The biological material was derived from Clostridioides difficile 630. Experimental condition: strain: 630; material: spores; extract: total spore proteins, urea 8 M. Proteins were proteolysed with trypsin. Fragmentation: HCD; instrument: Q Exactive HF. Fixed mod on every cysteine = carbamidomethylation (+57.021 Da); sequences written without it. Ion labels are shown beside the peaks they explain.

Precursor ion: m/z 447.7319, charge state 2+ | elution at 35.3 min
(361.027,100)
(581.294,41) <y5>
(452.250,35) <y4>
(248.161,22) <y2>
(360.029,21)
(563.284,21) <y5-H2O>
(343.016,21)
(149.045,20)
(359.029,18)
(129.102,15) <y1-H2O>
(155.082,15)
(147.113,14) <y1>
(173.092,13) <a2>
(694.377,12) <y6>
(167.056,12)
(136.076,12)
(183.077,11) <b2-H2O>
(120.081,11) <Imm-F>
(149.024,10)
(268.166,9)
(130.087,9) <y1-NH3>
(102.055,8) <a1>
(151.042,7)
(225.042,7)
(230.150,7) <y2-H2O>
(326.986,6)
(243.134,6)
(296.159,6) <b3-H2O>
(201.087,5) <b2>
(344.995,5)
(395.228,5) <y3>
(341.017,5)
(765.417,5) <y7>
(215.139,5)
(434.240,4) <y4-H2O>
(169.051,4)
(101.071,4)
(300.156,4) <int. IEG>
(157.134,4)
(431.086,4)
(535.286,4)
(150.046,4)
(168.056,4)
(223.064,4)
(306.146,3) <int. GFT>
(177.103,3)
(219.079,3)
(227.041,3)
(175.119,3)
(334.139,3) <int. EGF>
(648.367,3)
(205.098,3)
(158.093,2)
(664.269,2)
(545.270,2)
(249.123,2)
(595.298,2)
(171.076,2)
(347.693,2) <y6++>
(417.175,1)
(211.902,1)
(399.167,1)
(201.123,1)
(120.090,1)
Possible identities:
* EAIEGFTK, probability 99%
Modifications: none; Calculated mass: 893.4494 Da; Error: -0.2 ppm; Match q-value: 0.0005; Protein: Glycosyl transferase, family 2 (CD630_33500, Q180J5); Position in protein: 209-216